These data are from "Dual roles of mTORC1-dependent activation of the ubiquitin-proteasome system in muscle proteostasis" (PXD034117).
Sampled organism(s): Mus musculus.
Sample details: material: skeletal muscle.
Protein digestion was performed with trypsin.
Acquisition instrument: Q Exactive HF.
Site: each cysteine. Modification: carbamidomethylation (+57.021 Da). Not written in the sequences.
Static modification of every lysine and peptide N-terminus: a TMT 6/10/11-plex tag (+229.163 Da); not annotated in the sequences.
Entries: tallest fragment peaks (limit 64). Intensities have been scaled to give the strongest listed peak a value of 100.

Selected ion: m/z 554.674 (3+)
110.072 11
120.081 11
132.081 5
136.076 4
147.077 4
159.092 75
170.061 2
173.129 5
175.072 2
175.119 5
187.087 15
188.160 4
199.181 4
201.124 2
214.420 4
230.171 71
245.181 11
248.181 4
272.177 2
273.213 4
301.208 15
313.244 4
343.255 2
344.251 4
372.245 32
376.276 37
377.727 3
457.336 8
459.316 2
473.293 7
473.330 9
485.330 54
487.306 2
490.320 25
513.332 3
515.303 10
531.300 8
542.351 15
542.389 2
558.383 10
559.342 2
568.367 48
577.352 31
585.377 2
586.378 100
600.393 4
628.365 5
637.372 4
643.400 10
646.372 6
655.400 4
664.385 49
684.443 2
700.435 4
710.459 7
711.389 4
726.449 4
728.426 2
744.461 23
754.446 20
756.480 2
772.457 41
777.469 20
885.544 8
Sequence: AALTWILSSNK 0.99
Elemental formula: C71[13C]8H130N16[15N]2O20; Monoisotopic mass: 1660.9918 Da; Intensity explained: 79%; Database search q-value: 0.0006; From protein: LEM domain-containing protein 2 (Lemd2, Q6DVA0); Protein positions: 330-340; Protein's organism: Mus musculus; Order not fixed by the main ion series: none
Matched peaks: 376.276 y1; 490.320 y2; 577.352 y3; 664.385 y4; 777.469 y5; 301.208 b1; 372.245 b2; 485.330 b3; 586.378 b4; 772.457 b5; 885.544 b6; 473.293 y2-NH3; 559.342 y3-H2O; 646.372 y4-H2O; 637.372 y9-NH3++; 568.367 b4-H2O; 754.446 b5-H2O; 273.213 a1; 344.251 a2; 457.336 a3; 558.383 a4; 744.461 a5; 147.077 internal SS-CO; 173.129 internal LS-CO; 175.072 internal SS; 201.124 internal LS; 159.092 Imm-W; 230.171 whole tag